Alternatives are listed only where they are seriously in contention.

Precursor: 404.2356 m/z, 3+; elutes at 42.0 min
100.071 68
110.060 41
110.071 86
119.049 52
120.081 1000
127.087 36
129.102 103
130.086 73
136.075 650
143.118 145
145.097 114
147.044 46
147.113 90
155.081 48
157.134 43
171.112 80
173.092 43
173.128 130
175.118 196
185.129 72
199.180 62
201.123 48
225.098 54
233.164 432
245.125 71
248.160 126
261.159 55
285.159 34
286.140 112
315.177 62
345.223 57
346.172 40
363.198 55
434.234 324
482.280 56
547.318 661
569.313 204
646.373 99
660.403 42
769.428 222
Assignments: 175.118 = y1 +R; 345.223 = y3 +IG; 482.280 = y4 +H; 569.313 = y5 +S; 285.159 = y5(2+); 769.428 = y7 +SI; 173.092 = b2 +AT; 155.081 = b2-H2O; 145.097 = a2; 110.071 = immonium H
Rank 1: ATGLVSISHIGR [0.99]
Modified residues: none
Mass error: +1.6 ppm
Intensity explained: 18%
Bond coverage: 6 of 11
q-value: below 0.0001
From protein: AlwI restriction endonuclease (HMPREF9195_00331, A0AA87NUA6)
Position in protein: 246-257
Neutral mass: 1209.685 Da
Order not fixed by the main ion series: A1-T2, G3-V5, S6-I7, I10-G11

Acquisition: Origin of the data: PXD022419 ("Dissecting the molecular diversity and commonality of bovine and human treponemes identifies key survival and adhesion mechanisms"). Digestion was done with trypsin. The instrument in this experiment was Q Exactive.